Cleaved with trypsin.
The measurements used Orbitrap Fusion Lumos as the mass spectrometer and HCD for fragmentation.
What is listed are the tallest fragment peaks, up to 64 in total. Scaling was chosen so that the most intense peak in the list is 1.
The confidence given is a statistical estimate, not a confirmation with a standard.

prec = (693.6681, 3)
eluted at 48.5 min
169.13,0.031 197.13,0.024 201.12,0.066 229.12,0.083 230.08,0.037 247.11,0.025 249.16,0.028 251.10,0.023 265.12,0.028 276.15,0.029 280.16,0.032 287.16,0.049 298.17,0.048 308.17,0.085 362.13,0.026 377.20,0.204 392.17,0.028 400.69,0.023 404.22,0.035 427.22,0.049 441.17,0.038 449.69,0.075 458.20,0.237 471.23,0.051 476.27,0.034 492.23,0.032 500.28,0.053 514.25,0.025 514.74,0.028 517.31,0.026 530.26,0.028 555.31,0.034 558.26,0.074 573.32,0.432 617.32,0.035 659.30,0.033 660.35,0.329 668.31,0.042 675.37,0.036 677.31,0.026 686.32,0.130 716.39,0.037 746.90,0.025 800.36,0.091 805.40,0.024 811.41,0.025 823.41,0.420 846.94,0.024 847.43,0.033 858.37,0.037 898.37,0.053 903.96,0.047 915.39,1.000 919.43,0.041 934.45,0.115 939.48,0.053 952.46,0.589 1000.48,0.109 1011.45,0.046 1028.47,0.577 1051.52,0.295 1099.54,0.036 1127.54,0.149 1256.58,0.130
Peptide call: IH(+57.02)YSQNDLVEYSPVTEK
Assignment confidence: 0.65
Competing matches: (+57.02)-IHYSQNDLVEYSPVTEK - 0.10; other - 0.25
The fragments leave the site open.
Assignments under the best match:
m/z 169.13: int(PV-CO)
m/z 197.13: int(PV)
m/z 201.12: int(VT)
m/z 229.12: int(DL)
m/z 230.08: int(ND)
m/z 251.10: int(YS)
m/z 276.15: y2
m/z 280.16: int(PVT-H2O)
m/z 287.16: y5(2+)
m/z 298.17: int(PVT)
m/z 308.17: b2
m/z 377.20: y3
m/z 392.17: b6-NH3(2+)
m/z 400.69: b6(2+)
m/z 427.22: int(PVTE)
m/z 449.69: b7-NH3(2+)
m/z 458.20: b7(2+)
m/z 471.23: b3
m/z 476.27: y4
m/z 514.74: b8(2+)
m/z 555.31: y5-H2O
m/z 558.26: b4
m/z 573.32: y5
m/z 660.35: y6
m/z 668.31: b5-H2O
m/z 686.32: b5
m/z 800.36: b6
m/z 805.40: y7-H2O
m/z 823.41: y7
m/z 898.37: b7-NH3
m/z 915.39: b7
m/z 934.45: y8-H2O
m/z 952.46: y8
m/z 1000.48: a8
m/z 1011.45: b8-NH3
m/z 1028.47: b8
m/z 1051.52: y9
m/z 1099.54: a9
m/z 1127.54: b9
m/z 1256.58: b10